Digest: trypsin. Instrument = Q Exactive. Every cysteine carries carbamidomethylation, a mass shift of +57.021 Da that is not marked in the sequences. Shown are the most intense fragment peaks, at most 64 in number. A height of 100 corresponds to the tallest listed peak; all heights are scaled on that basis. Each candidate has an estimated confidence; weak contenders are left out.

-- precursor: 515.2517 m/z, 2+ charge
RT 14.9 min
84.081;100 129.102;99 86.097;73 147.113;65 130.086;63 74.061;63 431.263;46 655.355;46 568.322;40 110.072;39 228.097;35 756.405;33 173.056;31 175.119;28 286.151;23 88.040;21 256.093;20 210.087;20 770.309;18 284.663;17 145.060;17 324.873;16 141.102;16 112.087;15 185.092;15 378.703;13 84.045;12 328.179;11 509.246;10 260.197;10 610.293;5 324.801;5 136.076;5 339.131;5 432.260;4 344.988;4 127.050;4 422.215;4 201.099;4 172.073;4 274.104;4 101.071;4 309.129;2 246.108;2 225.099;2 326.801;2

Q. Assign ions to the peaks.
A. 74.061 -> Imm-T, 84.081 -> Imm-K-NH3, 86.097 -> Imm-L/I, 88.040 -> a1, 110.072 -> Imm-H, 129.102 -> y1-H2O, 130.086 -> y1-NH3, 145.060 -> a2, 147.113 -> y1, 172.073 -> int. GN, 173.056 -> b2, 225.099 -> int. SH, 246.108 -> a3, 256.093 -> b3-H2O, 260.197 -> y2, 274.104 -> b3, 284.663 -> y5 2+, 309.129 -> int. HGN, 328.179 -> y6 2+, 378.703 -> y7 2+, 422.215 -> int. HGNI, 431.263 -> y4, 568.322 -> y5, 655.355 -> y6, 756.405 -> y7, 770.309 -> b8

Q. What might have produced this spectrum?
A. DGTTSHGNIK
P(correct): 0.99

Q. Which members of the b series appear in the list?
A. b2, b3 and b8.

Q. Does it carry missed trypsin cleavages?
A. Count: 0.

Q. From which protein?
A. Probable inactive receptor kinase At3g02880 (At3g02880, Q9M8T0), residues 463 to 472.